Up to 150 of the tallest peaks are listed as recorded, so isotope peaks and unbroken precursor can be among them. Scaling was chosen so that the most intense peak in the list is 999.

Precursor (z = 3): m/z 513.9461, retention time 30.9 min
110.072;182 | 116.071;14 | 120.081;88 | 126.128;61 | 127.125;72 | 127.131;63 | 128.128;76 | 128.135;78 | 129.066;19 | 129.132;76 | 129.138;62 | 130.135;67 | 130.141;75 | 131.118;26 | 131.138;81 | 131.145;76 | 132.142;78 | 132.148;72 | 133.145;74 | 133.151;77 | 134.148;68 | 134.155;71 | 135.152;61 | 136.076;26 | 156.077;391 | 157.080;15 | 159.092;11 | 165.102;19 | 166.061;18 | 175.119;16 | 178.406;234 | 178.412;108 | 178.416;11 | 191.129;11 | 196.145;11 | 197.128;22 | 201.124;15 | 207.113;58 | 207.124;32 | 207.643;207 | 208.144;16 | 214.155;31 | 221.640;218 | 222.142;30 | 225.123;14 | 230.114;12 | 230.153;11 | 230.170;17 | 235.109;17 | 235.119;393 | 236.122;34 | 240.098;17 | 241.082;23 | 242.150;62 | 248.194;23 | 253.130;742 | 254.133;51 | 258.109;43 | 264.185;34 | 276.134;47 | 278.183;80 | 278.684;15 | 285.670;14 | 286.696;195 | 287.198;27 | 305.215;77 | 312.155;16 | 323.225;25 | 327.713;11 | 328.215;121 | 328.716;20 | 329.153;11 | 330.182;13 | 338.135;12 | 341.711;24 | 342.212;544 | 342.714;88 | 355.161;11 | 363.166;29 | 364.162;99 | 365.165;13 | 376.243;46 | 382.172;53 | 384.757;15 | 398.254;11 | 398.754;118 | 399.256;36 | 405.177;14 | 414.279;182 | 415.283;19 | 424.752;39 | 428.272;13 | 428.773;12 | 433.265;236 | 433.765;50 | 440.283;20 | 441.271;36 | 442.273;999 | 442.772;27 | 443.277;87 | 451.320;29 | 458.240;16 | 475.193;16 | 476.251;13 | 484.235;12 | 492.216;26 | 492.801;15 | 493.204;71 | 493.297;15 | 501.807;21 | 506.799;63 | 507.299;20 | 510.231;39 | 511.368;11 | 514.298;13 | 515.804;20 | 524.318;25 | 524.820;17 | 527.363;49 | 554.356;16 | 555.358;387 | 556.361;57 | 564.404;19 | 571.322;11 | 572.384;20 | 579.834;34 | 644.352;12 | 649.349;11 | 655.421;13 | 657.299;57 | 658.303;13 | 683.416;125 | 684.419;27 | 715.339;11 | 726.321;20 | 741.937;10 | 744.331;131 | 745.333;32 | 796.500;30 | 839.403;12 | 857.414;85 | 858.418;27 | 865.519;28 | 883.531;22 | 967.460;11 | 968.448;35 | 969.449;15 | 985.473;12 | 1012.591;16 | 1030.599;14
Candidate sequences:
1) [+304.2071]-HLQLSFQEPH: high
PTMs: a TMTpro tag on the N-terminus
Elemental formula: C64[13C]7H107N17[15N]2O19
Theoretical neutral mass: 1538.8166 Da
Precursor error: -0.1 ppm
Bonds covered: 9 of 9
Measured neutral mass: 1538.816 Da
Cleavage: one end was not made by the enzyme
Ions assigned: imm. H (110.07); imm. F (120.08); tag reporter (126.13); tag reporter (127.13); tag reporter (127.13); tag reporter (128.13); tag reporter (128.14); tag reporter (129.13); tag reporter (129.14); tag reporter (130.14); tag reporter (130.14); tag reporter (131.14); tag reporter (131.15); tag reporter (132.14); tag reporter (132.15); tag reporter (133.15); tag reporter (133.15); tag reporter (134.15); tag reporter (134.16); tag reporter (135.15); y1 (156.08); y1 iso1 (157.08); LS internal (201.12); SF-CO internal (207.11); LQ-CO internal (214.16); b1²⁺ (221.64); b1²⁺ iso1 (222.14); QE-CO internal (230.11); SF internal (235.11); y2-H2O (235.12); y2-H2O iso1 (236.12); QE-H2O internal (240.10); LQ internal (242.15); y2 (253.13); y2 iso1 (254.13); QE internal (258.11); FQ internal (276.13); b2²⁺ (278.18); b2²⁺ iso1 (278.68); whole tag (305.22); y5²⁺ (329.15); b3²⁺ (342.21); b3²⁺ iso1 (342.71); QEP internal (355.16); SFQ internal (363.17); y3-H2O (364.16); y3-H2O iso1 (365.17); y3 (382.17); b4²⁺ (398.75); b4²⁺ iso1 (399.26); FQE internal (405.18); a1 (414.28); a1 iso1 (415.28); b5-H2O²⁺ (433.27); b5-H2O²⁺ iso1 (433.77); b1 (442.27); b1 iso1 (443.28); QLSF internal (476.25); y8-H2O²⁺ (484.24); y4-H2O (492.22); y4-NH3 (493.20); b6-H2O²⁺ (506.80); b6-H2O²⁺ iso1 (507.30); y4 (510.23); b6²⁺ (515.80); a2 (527.36); b2 (555.36); b2 iso1 (556.36); b7-NH3²⁺ (571.32); b7²⁺ (579.83); b8²⁺ (644.35); a3 (655.42); y5 (657.30); y5 iso1 (658.30); b3 (683.42); b3 iso1 (684.42); y6-H2O (726.32); y6 (744.33); y6 iso1 (745.33); b4 (796.50); y7-H2O (839.40); y7 (857.41); y7 iso1 (858.42); b5-H2O (865.52); b5 (883.53); y8-H2O (967.46); y8-NH3 (968.45); y8-NH3 iso1 (969.45); y8 (985.47); b6-H2O (1012.59); b6 (1030.60)

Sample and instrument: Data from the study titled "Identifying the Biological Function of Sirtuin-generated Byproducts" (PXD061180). Species of origin: Homo sapiens. Sample conditions: strain: HCT116; material: cell lysate; extract: soluble fraction after 48-58 °C heat gradient; multiplexed treatments: water control, O-acetyl-ADP-ribose, ADP-ribose, nicotinamide, NAD, AMP (1 mM each). For digestion, trypsin was used. The instrument was Orbitrap Fusion Lumos, and the fragmentation method was HCD.